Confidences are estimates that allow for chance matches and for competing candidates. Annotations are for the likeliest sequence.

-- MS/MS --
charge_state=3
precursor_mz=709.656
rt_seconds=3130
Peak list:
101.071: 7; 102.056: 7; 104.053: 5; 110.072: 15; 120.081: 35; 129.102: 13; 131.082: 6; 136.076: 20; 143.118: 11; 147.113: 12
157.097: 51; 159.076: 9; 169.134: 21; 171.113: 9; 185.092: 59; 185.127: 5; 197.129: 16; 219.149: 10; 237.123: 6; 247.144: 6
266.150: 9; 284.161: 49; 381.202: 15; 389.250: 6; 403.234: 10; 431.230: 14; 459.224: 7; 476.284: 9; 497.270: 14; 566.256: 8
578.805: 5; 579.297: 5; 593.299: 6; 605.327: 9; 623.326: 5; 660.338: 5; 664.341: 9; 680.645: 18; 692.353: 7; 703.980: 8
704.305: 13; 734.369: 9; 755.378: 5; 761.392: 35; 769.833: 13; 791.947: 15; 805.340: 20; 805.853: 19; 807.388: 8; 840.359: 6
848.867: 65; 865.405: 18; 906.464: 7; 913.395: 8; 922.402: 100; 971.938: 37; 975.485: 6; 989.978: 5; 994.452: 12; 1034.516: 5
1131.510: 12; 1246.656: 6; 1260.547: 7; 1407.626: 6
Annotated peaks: 131.08 y2++ +KN, 389.25 y3 +K, 476.28 y4 +S, 605.33 y5 +E, 734.37 y6 +E, 865.41 y7 +M, 994.45 y8 +E, 1131.51 y9 +H, 566.26 y9++, 1260.55 y10 +E, 1407.63 y11 +F, 769.83 y12++ +M, 848.87 y14++ +SA, 922.40 y15++ +F, 971.94 y16++ +V, 680.65 y17+++ +P, 185.09 b2 +SP, 284.16 b3 +V, 431.23 b4 +F, 840.36 y14-NH3++, 913.40 y15-H2O++, 266.15 b3-H2O, 157.10 a2, 403.23 a4, 703.98 p-NH3+++, 159.08 int SA, 169.13 int PV-CO, 197.13 int PV, 219.15 int VF-CO, 247.14 int VF, 102.06 immonium E, 104.05 immonium M, 110.07 immonium H, 120.08 immonium F
Proposed peptide: SPVFSAMFEHEMEESKKN (very high, 99%)
PTMs: none
Chemical formula: C92H139N23O31S2
Explained intensity: 69%
Backbone bonds with an ion: 15 of 17
Observed mass: 2125.946 Da

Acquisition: organism=Homo sapiens. Method used for fragmentation: HCD.